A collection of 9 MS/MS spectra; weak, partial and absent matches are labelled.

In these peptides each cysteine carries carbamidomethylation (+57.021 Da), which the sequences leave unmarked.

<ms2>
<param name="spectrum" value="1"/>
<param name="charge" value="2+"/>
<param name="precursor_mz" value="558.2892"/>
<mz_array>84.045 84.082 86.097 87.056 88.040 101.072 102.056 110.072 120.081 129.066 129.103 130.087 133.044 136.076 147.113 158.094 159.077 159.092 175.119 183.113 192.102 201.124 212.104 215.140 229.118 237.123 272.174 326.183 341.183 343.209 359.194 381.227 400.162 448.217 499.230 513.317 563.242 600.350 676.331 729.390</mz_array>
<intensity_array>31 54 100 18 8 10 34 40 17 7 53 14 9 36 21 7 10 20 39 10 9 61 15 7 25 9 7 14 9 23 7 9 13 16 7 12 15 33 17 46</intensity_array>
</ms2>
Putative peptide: ASN[+0.9840]LESGIPAR [0.99]
Chemical formula: C46H78N14O18
Measured neutral mass: 1114.564 Da
Residues the ladder does not order: A1-S2, N3-L4, G7-I8, P9-A10
Explained peaks:
ion	m/z
imm E-H2O	84.045
imm L/I	86.097
imm E	102.056
y1-NH3	158.094
b2	159.077
y1	175.119
y3-NH3	326.183
y3	343.209
y5	513.317
y6	600.350
y7	729.390

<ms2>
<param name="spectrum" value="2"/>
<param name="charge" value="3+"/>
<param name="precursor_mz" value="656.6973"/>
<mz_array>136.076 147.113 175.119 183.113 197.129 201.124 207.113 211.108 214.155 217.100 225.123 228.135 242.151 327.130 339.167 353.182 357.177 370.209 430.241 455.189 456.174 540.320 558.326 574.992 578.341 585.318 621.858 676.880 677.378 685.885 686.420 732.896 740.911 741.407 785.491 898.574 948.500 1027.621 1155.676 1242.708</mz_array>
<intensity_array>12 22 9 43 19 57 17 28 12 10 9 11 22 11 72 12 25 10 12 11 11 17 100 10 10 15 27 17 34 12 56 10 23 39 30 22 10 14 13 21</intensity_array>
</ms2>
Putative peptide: Q[+0.9840]VQLQQSGAELVKPGASVK [0.60]; alternatively QVQ[+0.9840]LQQSGAELVKPGASVK [0.35]
The site of the modification is ambiguous.
Measured neutral mass: 1967.070 Da
Explained peaks (best match):
ion	m/z
y1	147.113
a2	201.124
b2-H2O	211.108
internal QL-CO	214.155
internal VQ	228.135
internal QL	242.151
b3-H2O	339.167
b3	357.177
internal QLQ	370.209
y6-H2O	540.320
y6	558.326
y12^2+	578.341
y13^2+	621.858
y14-H2O^2+	676.880
y14-NH3^2+	677.378
y14^2+	685.885
y7	686.420
y15-H2O^2+	740.911
y15-NH3^2+	741.407
y8	785.491
y9	898.574
y10	1027.621
y12	1155.676
y13	1242.708

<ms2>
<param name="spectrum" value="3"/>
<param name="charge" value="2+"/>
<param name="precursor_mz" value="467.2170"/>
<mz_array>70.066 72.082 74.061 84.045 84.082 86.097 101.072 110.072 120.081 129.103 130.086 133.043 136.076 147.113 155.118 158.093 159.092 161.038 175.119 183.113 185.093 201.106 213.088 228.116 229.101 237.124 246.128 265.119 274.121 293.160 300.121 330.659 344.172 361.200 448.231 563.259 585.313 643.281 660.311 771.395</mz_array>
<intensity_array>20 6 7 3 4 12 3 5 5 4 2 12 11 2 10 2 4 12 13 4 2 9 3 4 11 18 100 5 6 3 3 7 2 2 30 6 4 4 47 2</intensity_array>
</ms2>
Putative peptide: CIPDSWR [0.99]
Chemical formula: C40H60N12O12S
Measured neutral mass: 932.419 Da
Residues the ladder does not order: C1-I2
Explained peaks:
ion	m/z
imm P	70.066
imm L/I	86.097
a1	133.043
y1-NH3	158.093
imm W	159.092
y1	175.119
internal PD-CO	185.093
internal PD	213.088
a2	246.128
b2	274.121
internal PDS	300.121
y5^2+	330.659
y2-NH3	344.172
y2	361.200
y3	448.231
y4	563.259
y5-NH3	643.281
y5	660.311

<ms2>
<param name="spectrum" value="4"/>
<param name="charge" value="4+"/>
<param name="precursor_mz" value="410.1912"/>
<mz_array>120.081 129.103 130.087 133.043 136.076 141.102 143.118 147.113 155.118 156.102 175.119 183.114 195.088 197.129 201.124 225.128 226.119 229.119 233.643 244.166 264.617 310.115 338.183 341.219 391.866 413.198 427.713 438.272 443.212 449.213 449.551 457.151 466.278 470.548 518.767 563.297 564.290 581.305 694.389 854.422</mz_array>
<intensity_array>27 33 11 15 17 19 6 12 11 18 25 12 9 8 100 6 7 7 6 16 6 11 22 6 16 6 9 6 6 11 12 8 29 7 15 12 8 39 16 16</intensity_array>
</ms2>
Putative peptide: DIDGHM[+15.9949]VCLDKYR [0.99]
Chemical formula: C68H108N20O23S2
Measured neutral mass: 1636.736 Da
Residues the ladder does not order: D1-I2, D3-G4, H5-V7
Explained peaks:
ion	m/z
imm C(cam)	133.043
imm Y	136.076
y1	175.119
internal GH	195.088
a2	201.124
y3-NH3^2+	225.128
b2	229.119
y3^2+	233.643
internal DGH	310.115
y2	338.183
y9^3+	413.198
y6^2+	427.713
internal DGHM[+15.9949]	457.151
y3	466.278
y11^3+	470.548
y4-H2O	563.297
y4	581.305
y5	694.389
y6	854.422

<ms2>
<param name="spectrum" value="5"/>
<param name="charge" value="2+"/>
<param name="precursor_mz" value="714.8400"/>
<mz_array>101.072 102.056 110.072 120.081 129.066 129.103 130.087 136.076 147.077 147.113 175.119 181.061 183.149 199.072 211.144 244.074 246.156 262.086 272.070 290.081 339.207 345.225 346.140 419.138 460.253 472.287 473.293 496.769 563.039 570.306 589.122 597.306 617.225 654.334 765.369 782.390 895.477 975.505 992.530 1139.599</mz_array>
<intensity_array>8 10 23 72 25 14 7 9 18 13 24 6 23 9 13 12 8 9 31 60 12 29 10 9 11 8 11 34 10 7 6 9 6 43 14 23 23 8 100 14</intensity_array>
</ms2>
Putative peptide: ECFPLQGHDVAR [0.99]
Chemical formula: C61H93N19O19S
Measured neutral mass: 1427.665 Da
Residues the ladder does not order: E1-C2
Explained peaks:
ion	m/z
imm Q	101.072
a1	102.056
imm H	110.072
imm F	120.081
y1	175.119
internal PL-CO	183.149
internal PL	211.144
y2	246.156
a2	262.086
b2-H2O	272.070
b2	290.081
internal PLQ	339.207
y3	345.225
b3-H2O	419.138
y4	460.253
y9^2+	496.769
y10^2+	570.306
y5	597.306
y6	654.334
y7-NH3	765.369
y7	782.390
y8	895.477
y9-NH3	975.505
y9	992.530
y10	1139.599

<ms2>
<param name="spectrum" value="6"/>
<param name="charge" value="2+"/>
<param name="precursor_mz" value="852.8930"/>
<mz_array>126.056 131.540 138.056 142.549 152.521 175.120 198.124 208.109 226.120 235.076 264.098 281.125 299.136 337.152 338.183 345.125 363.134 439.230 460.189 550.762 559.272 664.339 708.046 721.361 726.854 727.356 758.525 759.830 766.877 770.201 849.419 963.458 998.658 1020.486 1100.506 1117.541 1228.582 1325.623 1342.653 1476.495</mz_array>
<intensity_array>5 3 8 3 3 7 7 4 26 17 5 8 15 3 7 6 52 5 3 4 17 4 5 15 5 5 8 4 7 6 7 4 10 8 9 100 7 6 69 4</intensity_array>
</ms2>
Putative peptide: M[+15.9949]SQPQPGNQGPQTYR [0.99]
Chemical formula: C70H109N23O25S
Measured neutral mass: 1703.771 Da
Residues the ladder does not order: M1-S2, P11-Q12
Explained peaks:
ion	m/z
y1	175.120
internal QP-CO	198.124
internal QP	226.120
b2	235.076
b3-CH4SO	299.136
y2	338.183
b3-H2O	345.125
b3	363.134
y3	439.230
b4	460.189
y10-NH3^2+	550.762
y10^2+	559.272
y5	664.339
y6	721.361
y13-H2O^2+	726.854
y13-NH3^2+	727.356
y7	849.419
y8	963.458
y9	1020.486
y10-NH3	1100.506
y10	1117.541
y11-NH3	1228.582
y12-NH3	1325.623
y12	1342.653

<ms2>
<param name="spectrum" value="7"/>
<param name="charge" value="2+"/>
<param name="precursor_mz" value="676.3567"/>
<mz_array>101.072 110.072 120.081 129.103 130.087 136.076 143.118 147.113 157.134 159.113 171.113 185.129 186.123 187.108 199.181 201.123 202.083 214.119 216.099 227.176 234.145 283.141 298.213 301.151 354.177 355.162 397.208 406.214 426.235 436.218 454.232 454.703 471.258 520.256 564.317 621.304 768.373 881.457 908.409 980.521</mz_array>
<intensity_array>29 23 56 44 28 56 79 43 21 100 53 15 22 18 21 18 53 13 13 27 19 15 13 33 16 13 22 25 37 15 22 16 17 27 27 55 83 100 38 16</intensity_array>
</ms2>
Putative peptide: GLSNVLFTNCVK [0.99]
Chemical formula: C59H98N16O18S
Measured neutral mass: 1350.699 Da
Residues the ladder does not order: G1-L2, S3-N4, C10-V11
Explained peaks:
ion	m/z
imm F	120.081
y1-H2O	129.103
y1-NH3	130.087
a2	143.118
y1	147.113
b2	171.113
internal NV-CO	186.123
internal LS	201.123
internal SN	202.083
internal NV	214.119
internal TN	216.099
internal SNV-H2O	283.141
internal SNV	301.151
b4-H2O	354.177
b4-NH3	355.162
y3	406.214
b5-NH3	454.232
b5	471.258
y4	520.256
y5	621.304
y6	768.373
y7	881.457
y8	980.521

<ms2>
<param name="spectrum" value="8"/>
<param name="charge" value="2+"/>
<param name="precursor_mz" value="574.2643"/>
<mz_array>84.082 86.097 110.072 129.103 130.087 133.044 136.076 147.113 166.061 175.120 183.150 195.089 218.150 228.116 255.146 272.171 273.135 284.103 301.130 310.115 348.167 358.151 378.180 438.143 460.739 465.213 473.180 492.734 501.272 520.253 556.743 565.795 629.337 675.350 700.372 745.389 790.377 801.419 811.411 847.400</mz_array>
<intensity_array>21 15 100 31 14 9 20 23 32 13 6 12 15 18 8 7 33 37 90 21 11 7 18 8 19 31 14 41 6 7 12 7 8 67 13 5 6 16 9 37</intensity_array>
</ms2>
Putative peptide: YHGDPISCAK [0.99]
Chemical formula: C49H74N14O16S
Measured neutral mass: 1146.514 Da
Residues the ladder does not order: P5-I6
Explained peaks:
ion	m/z
imm K-NH3	84.082
imm L/I	86.097
imm H	110.072
y1-H2O	129.103
y1-NH3	130.087
imm C(cam)	133.044
imm Y	136.076
y1	147.113
internal HG	195.089
y2	218.150
a2	273.135
b2	301.130
internal HGD	310.115
b3	358.151
y3	378.180
y4	465.213
b4	473.180
y9^2+	492.734
y6	675.350
y7	790.377
y8	847.400

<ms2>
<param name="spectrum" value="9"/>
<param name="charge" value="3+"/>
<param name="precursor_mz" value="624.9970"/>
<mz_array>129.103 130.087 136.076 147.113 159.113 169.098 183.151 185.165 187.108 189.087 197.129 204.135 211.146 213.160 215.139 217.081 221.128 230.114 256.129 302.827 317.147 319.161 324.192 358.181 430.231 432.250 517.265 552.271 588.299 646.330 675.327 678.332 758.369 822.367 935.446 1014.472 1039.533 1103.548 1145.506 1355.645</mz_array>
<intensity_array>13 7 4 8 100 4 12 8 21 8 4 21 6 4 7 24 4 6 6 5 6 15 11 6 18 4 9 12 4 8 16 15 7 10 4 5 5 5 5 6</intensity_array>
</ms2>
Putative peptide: no confident match
Measured neutral mass: 1871.969 Da

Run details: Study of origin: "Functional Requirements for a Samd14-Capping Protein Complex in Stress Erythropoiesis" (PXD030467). HA-agarose pulldown from NP-40 lysates, SDS-PAGE in-gel reduction, alkylation, trypsin digestion; LC-MS/MS on a 2 h gradient, Waters CSH C18 column, U3000 nanoRSLC coupled to Q Exactive HF.